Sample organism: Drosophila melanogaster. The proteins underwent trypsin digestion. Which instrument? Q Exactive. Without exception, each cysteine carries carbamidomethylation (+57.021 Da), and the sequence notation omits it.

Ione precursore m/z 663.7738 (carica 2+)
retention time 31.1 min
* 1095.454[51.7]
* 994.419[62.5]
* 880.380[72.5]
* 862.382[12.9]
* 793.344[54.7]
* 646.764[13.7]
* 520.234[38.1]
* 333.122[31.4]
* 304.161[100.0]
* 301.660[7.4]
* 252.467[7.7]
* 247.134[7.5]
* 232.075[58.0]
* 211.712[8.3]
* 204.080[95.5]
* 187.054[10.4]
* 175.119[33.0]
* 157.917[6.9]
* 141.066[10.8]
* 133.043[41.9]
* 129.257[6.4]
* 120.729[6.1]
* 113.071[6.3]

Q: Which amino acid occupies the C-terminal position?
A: Residue: arginine (R).

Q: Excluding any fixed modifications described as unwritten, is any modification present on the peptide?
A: No reportable modification.

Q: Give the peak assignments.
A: 175.119 [y1 +R], 304.161 [y2 +E], 520.234 [y4 +TD], 793.344 [y6 +CI], 880.380 [y7 +S], 994.419 [y8 +N], 232.075 [b2 +CA], 333.122 [b3 +T], 862.382 [y7-H2O], 133.043 [a1], 204.080 [a2]

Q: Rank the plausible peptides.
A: CATNSCITDER
Confidence: 99%